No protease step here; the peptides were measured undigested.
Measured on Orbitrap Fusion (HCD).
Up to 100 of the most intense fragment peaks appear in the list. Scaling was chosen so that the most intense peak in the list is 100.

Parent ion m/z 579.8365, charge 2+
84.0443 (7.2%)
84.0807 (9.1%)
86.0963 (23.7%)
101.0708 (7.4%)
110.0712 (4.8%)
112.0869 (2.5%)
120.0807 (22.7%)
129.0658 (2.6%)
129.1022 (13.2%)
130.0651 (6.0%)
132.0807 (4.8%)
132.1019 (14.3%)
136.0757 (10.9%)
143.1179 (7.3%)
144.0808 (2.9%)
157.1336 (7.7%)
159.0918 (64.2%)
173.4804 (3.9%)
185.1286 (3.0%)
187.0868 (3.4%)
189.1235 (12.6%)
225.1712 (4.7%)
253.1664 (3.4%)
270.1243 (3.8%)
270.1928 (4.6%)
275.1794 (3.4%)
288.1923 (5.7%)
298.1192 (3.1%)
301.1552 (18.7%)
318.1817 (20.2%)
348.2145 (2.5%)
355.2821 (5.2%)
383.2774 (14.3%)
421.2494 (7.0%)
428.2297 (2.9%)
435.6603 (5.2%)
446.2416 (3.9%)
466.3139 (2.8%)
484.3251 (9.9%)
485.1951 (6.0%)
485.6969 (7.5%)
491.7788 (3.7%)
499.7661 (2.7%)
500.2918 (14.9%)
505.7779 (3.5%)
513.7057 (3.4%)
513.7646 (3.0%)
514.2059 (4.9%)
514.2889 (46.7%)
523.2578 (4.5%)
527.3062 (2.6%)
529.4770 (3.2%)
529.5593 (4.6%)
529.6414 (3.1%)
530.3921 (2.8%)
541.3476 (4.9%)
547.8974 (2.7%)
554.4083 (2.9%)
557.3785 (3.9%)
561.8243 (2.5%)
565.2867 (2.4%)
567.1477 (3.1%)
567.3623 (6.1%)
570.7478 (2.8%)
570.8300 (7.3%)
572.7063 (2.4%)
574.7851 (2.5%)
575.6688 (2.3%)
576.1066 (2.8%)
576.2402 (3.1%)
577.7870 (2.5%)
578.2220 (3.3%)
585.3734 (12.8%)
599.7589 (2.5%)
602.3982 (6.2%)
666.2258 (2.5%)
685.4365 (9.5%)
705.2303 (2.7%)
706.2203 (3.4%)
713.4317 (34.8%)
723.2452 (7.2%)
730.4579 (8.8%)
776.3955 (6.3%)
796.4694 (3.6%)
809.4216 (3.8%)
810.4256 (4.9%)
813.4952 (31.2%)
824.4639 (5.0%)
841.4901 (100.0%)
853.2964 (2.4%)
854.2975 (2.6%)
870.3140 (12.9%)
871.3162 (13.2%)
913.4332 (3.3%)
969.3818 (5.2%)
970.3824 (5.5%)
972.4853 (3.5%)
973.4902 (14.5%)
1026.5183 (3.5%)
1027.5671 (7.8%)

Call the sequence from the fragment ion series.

With m/z 579.8365 and charge 2+, the precursor has a neutral mass of 1157.658 Da.

y ladder, read from the C-terminal end, beginning with water plus a proton (19.018):
y1 132.1019: +113.0841 = L/I
y2 318.1817: +186.0798 = W
y3 446.2416: +128.0599 = Q
y(n) 776.3955: +330.1539 = an unassigned stretch
Final y -> MH+: 382.27 = an unassigned stretch

The b-ion series, read from the N-terminus, with a start of 1.007 (one proton):
b2 270.1928: +269.1855 = a gap that may be L/I + R (this step gives no order)
b3 383.2774: +113.0846 = L/I
b4 484.3251: +101.0477 = T
b5 585.3734: +101.0483 = T
b6 713.4317: +128.0583 = Q
b7 841.4901: +128.0584 = Q
b8 1027.5671: +186.0770 = W
From the end of the b ladder to the whole peptide (MH+, less water): 113.09 = L/I

Sequence with mass gaps: {269.1855}LTTQQWL. L = Leu or Ile.

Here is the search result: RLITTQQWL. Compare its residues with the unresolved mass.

The gap of 269.1855 is RL, calculated 269.185.
Its calculated mass is 1157.656 Da, and the precursor gives 1157.658.

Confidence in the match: 0.99
Fragment ions: 84.0443 = immonium Q-NH3; 86.0963 = immonium L/I; 101.0708 = immonium Q; 112.0869 = immonium R-NH3; 132.1019 = y1; 159.0918 = immonium W; 253.1664 = b2-NH3; 270.1928 = b2; 318.1817 = y2; 348.2145 = b6-H2O++; 355.2821 = a3; 383.2774 = b3; 421.2494 = b7++; 428.2297 = y3-H2O; 446.2416 = y3; 466.3139 = b4-H2O; 484.3251 = b4; 505.7779 = b8-NH3++; 514.2889 = b8++; 557.3785 = a5; 567.3623 = b5-H2O; 570.8300 = precursor-H2O++; 585.3734 = b5; 685.4365 = a6; 713.4317 = b6; 776.3955 = y6; 813.4952 = a7; 824.4639 = b7-NH3; 841.4901 = b7; 1027.5671 = b8